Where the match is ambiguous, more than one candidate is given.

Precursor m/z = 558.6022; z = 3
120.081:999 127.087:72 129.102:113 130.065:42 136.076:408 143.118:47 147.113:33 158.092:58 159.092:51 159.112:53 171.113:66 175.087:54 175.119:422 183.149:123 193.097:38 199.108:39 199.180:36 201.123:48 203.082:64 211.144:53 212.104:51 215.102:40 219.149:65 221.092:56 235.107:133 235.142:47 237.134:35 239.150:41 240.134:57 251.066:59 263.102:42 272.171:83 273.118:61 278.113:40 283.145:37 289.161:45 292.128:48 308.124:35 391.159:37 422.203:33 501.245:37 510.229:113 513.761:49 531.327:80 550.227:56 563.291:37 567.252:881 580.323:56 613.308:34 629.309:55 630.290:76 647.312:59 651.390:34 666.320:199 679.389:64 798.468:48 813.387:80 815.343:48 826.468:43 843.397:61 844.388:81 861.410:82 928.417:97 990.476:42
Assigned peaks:
y1 +R: 175.119
y4 +GYD: 510.229
y5 +G: 567.252
y6 +V: 666.320
y7 +F: 813.387
y8 +D: 928.417
b6: 647.312
b8 +VD: 861.410
y1-NH3: 158.092
y2-NH3: 273.118
y5-NH3: 550.227
b2-H2O: 239.150
b2-NH3: 240.134
b2-H2O++: 120.081
b6-H2O: 629.309
b6-NH3: 630.290
b8-H2O: 843.397
b8-NH3: 844.388
b8-H2O++: 422.203
b9-H2O: 990.476
internal AV-CO: 143.118
internal AV: 171.113
internal GY-CO: 193.097
internal VD: 215.102
internal GY: 221.092
internal FD-CO: 235.107
internal FD: 263.102
internal GGY: 278.113
internal GFDA: 391.159
imm(Y): 136.076
Proposed peptides:
#1 QKGFDAVDFVGGYDR, probability 99%
Molecular formula: C75H108N20O24
Calculated monoisotopic mass: 1672.7845 Da
Share of listed intensity explained: 71%
Bonds covered: 7 of 14
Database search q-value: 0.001
Protein match: Beta-lactamase domain-containing protein (PTSG_07820, F2UGF3)
Species: Salpingoeca rosetta
Measured neutral mass: 1672.785 Da
Order not shown by the fragments: Q1-A6, G12-D14

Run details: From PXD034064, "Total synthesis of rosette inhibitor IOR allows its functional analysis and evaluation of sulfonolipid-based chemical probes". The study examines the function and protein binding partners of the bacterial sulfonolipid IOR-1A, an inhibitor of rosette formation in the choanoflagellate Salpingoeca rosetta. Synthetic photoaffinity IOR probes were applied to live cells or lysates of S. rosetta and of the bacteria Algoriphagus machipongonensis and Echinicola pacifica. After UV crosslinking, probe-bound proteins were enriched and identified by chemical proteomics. Digestion enzyme: trypsin.